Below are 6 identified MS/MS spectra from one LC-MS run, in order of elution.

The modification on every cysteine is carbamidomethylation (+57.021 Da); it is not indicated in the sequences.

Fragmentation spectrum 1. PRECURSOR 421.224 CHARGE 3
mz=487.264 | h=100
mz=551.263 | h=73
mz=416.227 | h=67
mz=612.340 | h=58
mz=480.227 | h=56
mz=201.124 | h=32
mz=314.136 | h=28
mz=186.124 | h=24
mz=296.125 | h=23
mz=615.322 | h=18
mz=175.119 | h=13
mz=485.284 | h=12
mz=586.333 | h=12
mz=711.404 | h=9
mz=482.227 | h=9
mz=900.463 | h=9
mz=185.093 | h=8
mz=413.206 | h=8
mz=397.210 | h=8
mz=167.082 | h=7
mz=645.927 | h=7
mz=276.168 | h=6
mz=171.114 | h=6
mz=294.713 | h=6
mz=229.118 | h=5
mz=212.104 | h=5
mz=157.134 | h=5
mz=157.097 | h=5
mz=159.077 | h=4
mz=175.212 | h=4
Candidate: LGKPSEVAGM[Oxidation]TR
P(correct): 99%
Theoretical neutral mass: 1260.6496 Da
Explained peaks: y1 at 175.12 | y2 at 276.17 | y3++ at 212.10 | y4 at 480.23 | y5 at 551.26 | y9++ at 482.23 | b2 at 171.11 | b6 at 612.34 | b7 at 711.40 | y4-CH4SO at 416.23 | y5-CH4SO at 487.26 | y6-CH4SO at 586.33 | internal-PSE-H2O at 296.13 | internal-PSE at 314.14 | internal-PSEV at 413.21

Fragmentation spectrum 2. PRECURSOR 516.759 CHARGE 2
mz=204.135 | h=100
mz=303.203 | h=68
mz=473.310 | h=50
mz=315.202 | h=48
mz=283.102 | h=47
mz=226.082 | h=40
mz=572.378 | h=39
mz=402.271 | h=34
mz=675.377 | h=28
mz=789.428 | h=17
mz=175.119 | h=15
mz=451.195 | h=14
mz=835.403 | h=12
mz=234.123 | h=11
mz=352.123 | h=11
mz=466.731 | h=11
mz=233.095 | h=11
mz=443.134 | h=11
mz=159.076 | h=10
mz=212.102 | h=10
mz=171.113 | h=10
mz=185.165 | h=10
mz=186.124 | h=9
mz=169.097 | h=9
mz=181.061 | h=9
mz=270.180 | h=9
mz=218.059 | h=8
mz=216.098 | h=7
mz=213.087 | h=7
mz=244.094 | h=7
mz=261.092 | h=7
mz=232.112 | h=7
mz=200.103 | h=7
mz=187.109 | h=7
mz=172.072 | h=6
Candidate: ENGCVAVVGK
P(correct): 99%
Theoretical neutral mass: 1031.5070 Da
Explained peaks: y2 at 204.14 | y3 at 303.20 | y4 at 402.27 | y5 at 473.31 | y6 at 572.38 | y8 at 789.43 | b2 at 244.09 | y2-H2O at 186.12 | y2-NH3 at 187.11 | b2-H2O at 226.08 | b3-H2O at 283.10 | b4-H2O at 443.13 | a2 at 216.10 | internal-VA at 171.11 | internal-NG at 172.07 | internal-GC at 218.06 | internal-VAV at 270.18

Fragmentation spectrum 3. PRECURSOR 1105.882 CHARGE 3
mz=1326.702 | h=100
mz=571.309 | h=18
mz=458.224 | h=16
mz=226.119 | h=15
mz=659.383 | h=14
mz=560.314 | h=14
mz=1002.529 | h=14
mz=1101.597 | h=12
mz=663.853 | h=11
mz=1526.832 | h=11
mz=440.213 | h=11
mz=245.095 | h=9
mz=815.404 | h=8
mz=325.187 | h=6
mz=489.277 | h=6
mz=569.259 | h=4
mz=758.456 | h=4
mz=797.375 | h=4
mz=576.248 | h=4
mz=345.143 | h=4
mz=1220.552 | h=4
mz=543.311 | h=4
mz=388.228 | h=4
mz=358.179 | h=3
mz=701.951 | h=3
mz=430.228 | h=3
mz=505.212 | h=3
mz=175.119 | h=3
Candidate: ITGADIPM[Oxidation]PYATDLENASLPQVEDVVATVNR
P(correct): 90%
Theoretical neutral mass: 3314.6340 Da
Explained peaks: y1 at 175.12 | y3 at 388.23 | y4 at 489.28 | y5 at 560.31 | y6 at 659.38 | y7 at 758.46 | y9 at 1002.53 | y10 at 1101.60 | y12 at 1326.70 | y12++ at 663.85 | y14 at 1526.83 | b5 at 458.22 | b6 at 571.31 | b8 at 815.40 | b4-H2O at 325.19 | b5-H2O at 440.21 | b8-H2O at 797.38 | a5 at 430.23 | a6 at 543.31 | internal-PQ at 226.12 | internal-PM[Oxidation] at 245.10 | internal-TGAD at 345.14 | internal-IPM[Oxidation] at 358.18 | internal-PM[Oxidation]PY at 505.21 | internal-PQVED at 569.26 | internal-PM[Oxidation]PYA at 576.25

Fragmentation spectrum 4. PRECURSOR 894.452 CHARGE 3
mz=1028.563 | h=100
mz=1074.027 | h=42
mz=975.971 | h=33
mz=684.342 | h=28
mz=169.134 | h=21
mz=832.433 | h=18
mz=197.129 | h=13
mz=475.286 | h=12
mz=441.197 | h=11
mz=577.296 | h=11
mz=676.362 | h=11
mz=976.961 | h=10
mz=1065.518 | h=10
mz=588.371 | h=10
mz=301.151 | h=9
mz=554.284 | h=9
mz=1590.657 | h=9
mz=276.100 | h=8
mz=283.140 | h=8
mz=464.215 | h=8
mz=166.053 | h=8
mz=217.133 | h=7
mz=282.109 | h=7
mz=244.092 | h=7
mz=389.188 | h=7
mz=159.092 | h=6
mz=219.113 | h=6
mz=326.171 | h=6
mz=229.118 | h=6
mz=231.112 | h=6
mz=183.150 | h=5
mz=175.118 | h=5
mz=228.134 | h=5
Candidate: ATQYLVM[Oxidation]QINEFAQPVEDIQSIK
P(correct): 90%
Theoretical neutral mass: 2680.3418 Da
Explained peaks: y4 at 475.29 | y5 at 588.37 | y7 at 832.43 | y9 at 1028.56 | b3 at 301.15 | b4 at 464.22 | b5 at 577.30 | b6 at 676.36 | b3-H2O at 283.14 | internal-PV-CO at 169.13 | internal-PV at 197.13 | internal-FA at 219.11 | internal-IN at 228.13 | internal-VE at 229.12 | internal-NE at 244.09 | internal-M[Oxidation]Q at 276.10 | internal-PVE at 326.17 | internal-M[Oxidation]QI at 389.19 | internal-PVED at 441.20 | internal-PVEDI at 554.28

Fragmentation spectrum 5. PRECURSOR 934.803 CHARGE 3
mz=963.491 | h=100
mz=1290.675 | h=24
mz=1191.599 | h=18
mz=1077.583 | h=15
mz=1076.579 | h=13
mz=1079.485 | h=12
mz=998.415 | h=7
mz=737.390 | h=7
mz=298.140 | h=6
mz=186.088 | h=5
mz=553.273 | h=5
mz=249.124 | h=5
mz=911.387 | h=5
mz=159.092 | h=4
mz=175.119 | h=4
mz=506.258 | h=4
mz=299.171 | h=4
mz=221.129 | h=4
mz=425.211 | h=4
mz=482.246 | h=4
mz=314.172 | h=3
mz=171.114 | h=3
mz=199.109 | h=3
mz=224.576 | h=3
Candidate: FTETYESASVLGQVVDIPEALQYSR
P(correct): 90%
Theoretical neutral mass: 2801.3760 Da
Explained peaks: y1 at 175.12 | y3 at 425.21 | y4 at 553.27 | y6 at 737.39 | y8 at 963.49 | y8++ at 482.25 | y9 at 1076.58 | y10 at 1191.60 | y11 at 1290.68 | b2 at 249.12 | b8-H2O at 911.39 | b9-H2O at 998.42 | a2 at 221.13 | internal-LG at 171.11 | internal-GQ at 186.09 | internal-PEA at 298.14 | internal-LGQ at 299.17 | internal-VVD at 314.17 | y9 iso1 at 1077.58

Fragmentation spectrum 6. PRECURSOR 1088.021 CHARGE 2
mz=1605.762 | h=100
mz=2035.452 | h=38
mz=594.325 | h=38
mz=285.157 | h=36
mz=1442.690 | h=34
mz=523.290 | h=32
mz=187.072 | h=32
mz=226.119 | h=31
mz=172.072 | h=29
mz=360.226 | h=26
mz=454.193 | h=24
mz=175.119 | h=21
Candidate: NGLGEVYCFVEELAAYNVK
P(correct): 90%
Theoretical neutral mass: 2174.0354 Da
Explained peaks: y3 at 360.23 | y4 at 523.29 | y5 at 594.33 | y13 at 1605.76 | b2 at 172.07 | b3 at 285.16 | b5-NH3 at 454.19 | internal-GE at 187.07

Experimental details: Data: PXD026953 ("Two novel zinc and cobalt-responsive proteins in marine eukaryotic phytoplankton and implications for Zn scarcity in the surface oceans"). The digesting enzyme was trypsin. The peptides were measured on Q Exactive.